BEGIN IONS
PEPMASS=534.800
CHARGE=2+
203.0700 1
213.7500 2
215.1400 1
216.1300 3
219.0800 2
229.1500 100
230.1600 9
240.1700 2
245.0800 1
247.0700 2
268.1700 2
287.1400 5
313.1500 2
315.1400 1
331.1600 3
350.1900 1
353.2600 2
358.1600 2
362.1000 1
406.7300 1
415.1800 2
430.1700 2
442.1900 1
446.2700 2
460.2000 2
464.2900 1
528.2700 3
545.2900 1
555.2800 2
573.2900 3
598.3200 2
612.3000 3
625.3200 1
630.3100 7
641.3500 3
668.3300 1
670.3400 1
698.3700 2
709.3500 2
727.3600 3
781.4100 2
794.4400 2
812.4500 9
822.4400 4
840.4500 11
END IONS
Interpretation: SKDELGPIPL (99%)
PTMs: none; Backbone bonds with an ion: 7 of 9; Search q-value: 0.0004; Organism: Rattus norvegicus; Measured neutral mass: 1067.585 Da; Specificity: one end was not made by the enzyme; Order taken from the database: S1-K2, P9-L10
Labelled peaks: 216.1300 (b(2)); 331.1600 (b(3)); 460.2000 (b(4)); 573.2900 (b(5)); 630.3100 (b(6)); 727.3600 (b(7)); 840.4500 (b(8)); 313.1500 (b(3)-H2O); 442.1900 (b(4)-H2O); 555.2800 (b(5)-H2O); 612.3000 (b(6)-H2O); 709.3500 (b(7)-H2O); 822.4400 (b(8)-H2O); 545.2900 (a(5)); 812.4500 (a(8)); 358.1600 (DEL internal); 415.1800 (DELG internal)

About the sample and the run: The sample was prepared from Rattus norvegicus. Digestion was done with trypsin. Instrument for these spectra: Q Exactive HF-X.